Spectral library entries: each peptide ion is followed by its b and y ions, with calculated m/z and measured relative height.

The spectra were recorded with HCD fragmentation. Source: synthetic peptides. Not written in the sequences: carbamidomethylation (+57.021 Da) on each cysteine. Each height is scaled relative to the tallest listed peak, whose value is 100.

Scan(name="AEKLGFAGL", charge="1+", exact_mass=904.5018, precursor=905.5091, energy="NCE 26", productMz=[201.087, 260.160, 329.182, 407.229, 442.266, 464.250, 499.287, 577.334, 646.356, 705.429, 717.393, 774.414, 834.472], rel=[2, 4, 14, 3, 59, 4, 30, 30, 76, 41, 100, 29, 4], assignment=["b2", "y3", "b3", "y4", "b4", "y5", "b5", "y6", "b6", "y7", "b7", "b8", "y8"])

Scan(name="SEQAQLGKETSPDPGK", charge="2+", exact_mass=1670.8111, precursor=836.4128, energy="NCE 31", productMz=[147.113, 204.134, 217.082, 301.187, 345.140, 416.178, 513.267, 544.236, 600.299, 628.828, 657.320, 664.346, 701.346, 714.342, 728.376, 763.360, 792.897, 830.389, 842.437, 958.484, 971.479, 1015.505, 1072.527, 1128.589, 1159.559, 1256.648, 1327.685, 1371.639], rel=[4, 5, 3, 100, 11, 8, 13, 8, 6, 4, 8, 6, 5, 2, 13, 1, 1, 7, 2, 3, 6, 27, 6, 17, 8, 6, 6, 47], assignment=["y1", "y2", "b2", "y3", "b3", "b4", "y5", "b5", "y6", "y12++", "b6", "y13++", "y7", "b7", "y14++", "b15++", "y15++", "y8", "b8", "y9", "b9", "y10", "b10", "y11", "b11", "y12", "y13", "b13"])

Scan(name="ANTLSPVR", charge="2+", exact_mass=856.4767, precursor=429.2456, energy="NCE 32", productMz=[175.119, 186.087, 274.187, 287.135, 371.240, 458.272, 571.356, 672.404, 786.447], rel=[36, 34, 1, 15, 33, 100, 45, 51, 3], assignment=["y1", "b2", "y2", "b3", "y3", "y4", "y5", "y6", "y7"])

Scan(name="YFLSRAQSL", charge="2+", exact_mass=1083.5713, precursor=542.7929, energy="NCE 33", productMz=[132.102, 219.134, 311.139, 347.193, 424.223, 461.261, 574.331, 661.363, 667.356, 738.393, 774.447, 866.452, 921.515, 953.484], rel=[5, 8, 17, 1, 1, 1, 4, 41, 3, 2, 100, 7, 27, 2], assignment=["y1", "y2", "b2", "y3", "b3", "y8++", "y5", "y6", "b5", "b6", "y7", "b7", "y8", "b8"])

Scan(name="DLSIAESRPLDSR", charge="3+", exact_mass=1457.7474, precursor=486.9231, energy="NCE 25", productMz=[175.119, 229.118, 262.151, 316.150, 415.728, 480.249, 515.767, 572.309, 615.826, 969.500], rel=[2, 21, 32, 10, 9, 9, 100, 21, 100, 12], assignment=["y1", "b2", "y2", "b3", "y7++", "y8++", "y9++", "y10++", "y11++", "b9"])

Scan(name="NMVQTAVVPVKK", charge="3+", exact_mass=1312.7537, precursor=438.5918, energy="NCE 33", productMz=[147.113, 236.168, 246.091, 275.208, 285.702, 335.237, 345.159, 370.755, 374.276, 421.279, 471.329, 473.218, 485.308, 534.842, 570.397, 574.265, 600.363, 645.302, 669.466, 740.503, 744.371, 841.551, 969.609], rel=[9, 15, 14, 29, 2, 1, 12, 1, 6, 2, 100, 3, 1, 1, 21, 5, 1, 5, 13, 8, 2, 16, 1], assignment=["y1", "y4++", "b2", "y2", "y5++", "y6++", "b3", "y7++", "y3", "y8++", "y4", "b4", "y9++", "y10++", "y5", "b5", "y11++", "b6", "y6", "y7", "b7", "y8", "y9"])

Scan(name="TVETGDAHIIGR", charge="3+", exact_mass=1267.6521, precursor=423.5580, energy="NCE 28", productMz=[175.119, 201.123, 232.140, 298.187, 333.706, 345.224, 391.219, 419.730, 458.309, 470.254, 534.775, 595.367, 666.405, 838.453], rel=[29, 78, 25, 13, 15, 38, 11, 44, 34, 66, 100, 18, 15, 21], assignment=["y1", "b2", "y2", "y5++", "y6++", "y3", "y7++", "y8++", "y4", "y9++", "y10++", "y5", "y6", "y8"])

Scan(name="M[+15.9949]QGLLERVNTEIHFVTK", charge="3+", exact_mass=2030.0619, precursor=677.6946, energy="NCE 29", productMz=[147.113, 248.160, 276.101, 316.182, 333.123, 347.229, 372.724, 422.721, 446.207, 472.255, 487.769, 494.297, 529.277, 544.790, 559.291, 579.800, 594.325, 631.356, 644.322, 688.333, 700.864, 736.896, 744.440, 769.393, 793.438, 842.927, 844.435, 849.981, 873.483, 878.491, 892.462, 942.521, 943.503, 974.531, 1057.546, 1088.573, 1187.642, 1287.636, 1400.720], rel=[8, 18, 31, 2, 14, 9, 3, 3, 6, 2, 2, 11, 3, 1, 2, 1, 1, 13, 5, 1, 2, 23, 7, 9, 42, 6, 1, 20, 4, 100, 3, 12, 7, 4, 1, 3, 1, 1, 2], assignment=["y1", "y2", "b2", "y5++", "b3", "y3", "y6++", "b7++", "b4", "b8++", "y8++", "y4", "b9++", "y9++", "b5", "b10++", "y10++", "y5", "b11++", "b6", "b12++", "y12++", "y6", "b13++", "y13++", "b14++", "b7", "y14++", "y7", "y15++", "b15++", "y16++", "b8", "y8", "b9", "y9", "y10", "b11", "b12"])

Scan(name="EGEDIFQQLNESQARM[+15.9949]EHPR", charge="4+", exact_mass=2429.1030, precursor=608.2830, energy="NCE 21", productMz=[316.114, 376.517, 431.141, 457.546, 495.241, 520.756, 537.927, 538.273, 544.225, 564.272, 580.613, 628.794, 629.636, 667.330, 685.815, 691.293, 705.673, 742.357, 748.687, 767.694, 806.386, 819.352, 870.416, 947.411], rel=[4, 2, 3, 5, 11, 2, 11, 10, 7, 10, 21, 11, 100, 9, 52, 7, 7, 25, 3, 2, 25, 2, 4, 8], assignment=["b3", "y9+++", "b4", "y11+++", "y12+++", "y8++", "y13+++", "y4", "b5", "y9++", "y14+++", "y10++", "y15+++", "y16+++", "y11++", "b6", "y17+++", "y12++", "y18+++", "y19+++", "y13++", "b7", "y14++", "b8"])

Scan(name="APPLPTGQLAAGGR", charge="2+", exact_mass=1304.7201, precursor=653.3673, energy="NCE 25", productMz=[169.097, 175.119, 266.150, 289.162, 360.199, 379.234, 431.236, 464.254, 476.287, 520.796, 544.320, 569.322, 577.334, 617.849, 634.356, 672.379, 729.400, 762.414, 830.448, 875.499, 927.501, 946.536, 1017.573, 1040.585, 1131.616, 1137.637, 1234.690], rel=[30, 1, 25, 2, 2, 47, 2, 17, 1, 1, 2, 22, 1, 87, 1, 1, 3, 1, 3, 1, 100, 1, 1, 6, 1, 59, 1], assignment=["b2", "y1", "b3", "y3", "y4", "b4", "y5", "y10++", "b5", "y11++", "y6", "y12++", "b6", "y13++", "b7", "y7", "y8", "b8", "y9", "b9", "y10", "b10", "b11", "y11", "b13", "y12", "y13"])

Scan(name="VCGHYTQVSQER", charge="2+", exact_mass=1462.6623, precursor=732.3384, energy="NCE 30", productMz=[175.119, 260.106, 304.162, 432.220, 454.187, 519.252, 574.278, 602.789, 617.250, 682.804, 718.298, 746.379, 846.356, 847.427, 945.425, 1010.490, 1147.549, 1204.571, 1289.558], rel=[21, 16, 4, 4, 35, 33, 33, 45, 25, 79, 5, 29, 10, 89, 12, 100, 11, 49, 3], assignment=["y1", "b2", "y2", "y3", "b4", "y4", "y9++", "y10++", "b5", "y11++", "b6", "y6", "b7", "y7", "b8", "y8", "y9", "y10", "b11"])

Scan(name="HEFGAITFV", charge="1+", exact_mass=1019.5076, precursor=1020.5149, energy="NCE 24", productMz=[267.109, 414.177, 542.236, 655.320, 754.413, 756.367, 903.436], rel=[17, 11, 36, 100, 27, 50, 73], assignment=["b2", "b3", "b5", "b6", "y7", "b7", "b8"])